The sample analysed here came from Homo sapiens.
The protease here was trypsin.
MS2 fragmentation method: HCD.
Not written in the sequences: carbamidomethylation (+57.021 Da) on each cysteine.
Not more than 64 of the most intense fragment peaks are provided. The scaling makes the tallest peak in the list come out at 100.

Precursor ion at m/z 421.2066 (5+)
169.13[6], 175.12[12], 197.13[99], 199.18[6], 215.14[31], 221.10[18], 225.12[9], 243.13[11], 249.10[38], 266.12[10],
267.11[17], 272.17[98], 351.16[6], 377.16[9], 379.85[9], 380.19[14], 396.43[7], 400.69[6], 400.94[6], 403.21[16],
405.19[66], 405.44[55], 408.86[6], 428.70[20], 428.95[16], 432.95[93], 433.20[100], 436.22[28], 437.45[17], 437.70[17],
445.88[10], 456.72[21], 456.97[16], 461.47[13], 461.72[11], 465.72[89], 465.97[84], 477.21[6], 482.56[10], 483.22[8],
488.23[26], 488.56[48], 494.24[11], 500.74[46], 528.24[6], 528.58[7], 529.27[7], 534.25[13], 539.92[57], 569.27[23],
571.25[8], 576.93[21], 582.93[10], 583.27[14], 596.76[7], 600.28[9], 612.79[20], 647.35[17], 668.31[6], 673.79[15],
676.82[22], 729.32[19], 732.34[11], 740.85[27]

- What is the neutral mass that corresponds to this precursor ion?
  Take the m/z, subtract 1.00728, multiply what remains by 5, and you get 2100.997 Da.

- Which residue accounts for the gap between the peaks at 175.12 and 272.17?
  The observed gap, 97.05, agrees with the residue mass of proline (P), 97.05.

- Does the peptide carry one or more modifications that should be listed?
  No modifications to list.

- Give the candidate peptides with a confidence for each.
  * ELLEHQQSHEGERQEPR 99%

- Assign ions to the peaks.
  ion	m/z
y1	175.12
a2	215.14
b2-H2O	225.12
b2	243.13
y2	272.17
y9 3+	379.85
internal LEH	380.19
y10 3+	408.86
y7 2+	436.22
y12 3+	494.24
y8 2+	500.74
y4	529.27
y13 3+	539.92
y9 2+	569.27
y14 3+	582.93
y14 3+ isotope	583.27
y10 2+	612.79
y11-NH3 2+	668.31
y11 2+	676.82
y12-NH3 2+	732.34
y12 2+	740.85

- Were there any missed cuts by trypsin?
  It contains 1, located after R13.

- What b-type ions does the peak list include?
  b2.